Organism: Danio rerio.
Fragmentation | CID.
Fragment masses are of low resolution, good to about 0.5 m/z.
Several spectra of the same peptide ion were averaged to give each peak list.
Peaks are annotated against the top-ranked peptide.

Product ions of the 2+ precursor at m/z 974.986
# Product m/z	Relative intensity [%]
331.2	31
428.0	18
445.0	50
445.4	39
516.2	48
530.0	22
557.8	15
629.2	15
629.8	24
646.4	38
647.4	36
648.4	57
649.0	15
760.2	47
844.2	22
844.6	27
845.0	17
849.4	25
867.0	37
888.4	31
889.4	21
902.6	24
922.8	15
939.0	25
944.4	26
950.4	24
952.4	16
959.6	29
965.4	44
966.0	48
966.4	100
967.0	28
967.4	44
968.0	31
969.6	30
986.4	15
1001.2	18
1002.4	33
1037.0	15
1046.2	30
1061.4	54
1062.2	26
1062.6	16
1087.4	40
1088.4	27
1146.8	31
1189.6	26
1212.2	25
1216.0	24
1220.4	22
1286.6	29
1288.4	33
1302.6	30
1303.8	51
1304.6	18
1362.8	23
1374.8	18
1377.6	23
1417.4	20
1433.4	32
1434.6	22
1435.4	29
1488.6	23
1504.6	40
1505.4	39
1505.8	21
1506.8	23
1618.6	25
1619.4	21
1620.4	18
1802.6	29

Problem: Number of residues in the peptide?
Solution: The peptide is 18 residues long.

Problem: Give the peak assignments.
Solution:
y3	331.2
y4	445.0
y5	516.2
y7	760.2
y8	888.4
y9	959.6
y10	1087.4
y12	1303.8
y13	1374.8
b6	646.4
b10	1061.4
b11	1189.6
b12	1302.6
b13	1433.4
b14	1504.6
b15	1618.6
b17	1802.6
y12-NH3	1286.6
b8-H2O	844.2
b6-NH3 or y6-H2O	629.2
precursor-H2O²⁺	966.0
y8 13C	889.4
y10 13C	1088.4
b13 13C	1434.6
b14 13C	1505.4
b15 13C	1619.4

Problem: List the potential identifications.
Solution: NVMMVASEQAQLMANLAK [0.99]

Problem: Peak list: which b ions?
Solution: b6, b10, b11, b12, b13, b14, b15 and b17.

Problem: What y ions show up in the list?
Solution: y3, y4, y5, y7, y8, y9, y10, y12 and y13.

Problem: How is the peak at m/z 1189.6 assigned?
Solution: m/z 1189.6 represents b11, namely the first 11 residues (NVMMVASEQAQ), charge 1+.